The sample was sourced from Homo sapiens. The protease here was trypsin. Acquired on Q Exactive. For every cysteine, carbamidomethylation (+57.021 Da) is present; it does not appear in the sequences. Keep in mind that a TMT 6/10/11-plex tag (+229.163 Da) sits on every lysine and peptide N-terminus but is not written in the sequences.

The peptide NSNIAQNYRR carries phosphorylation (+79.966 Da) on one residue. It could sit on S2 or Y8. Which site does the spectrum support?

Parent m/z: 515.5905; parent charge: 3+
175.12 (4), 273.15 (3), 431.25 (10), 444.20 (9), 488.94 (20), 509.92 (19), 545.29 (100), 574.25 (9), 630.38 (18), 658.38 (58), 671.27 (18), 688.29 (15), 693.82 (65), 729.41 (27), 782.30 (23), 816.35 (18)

The answer is Y8, corresponding to NSNIAQNY[+79.9663]RR. Looking at b3 at 545.29, b4 at 658.38 and b5 at 729.41, the match is with Y8, not with S2.

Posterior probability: 0.99
Annotated peaks:
175.12 → y1 +R
574.25 → y3 +Y[+79.9663]R
688.29 → y4 +N
816.35 → y5 +Q
444.20 → y6++ +A
431.25 → b2 +NS
545.29 → b3 +N
658.38 → b4 +I
729.41 → b5 +A
671.27 → y4-NH3
630.38 → a4
509.92 → p-NH3+++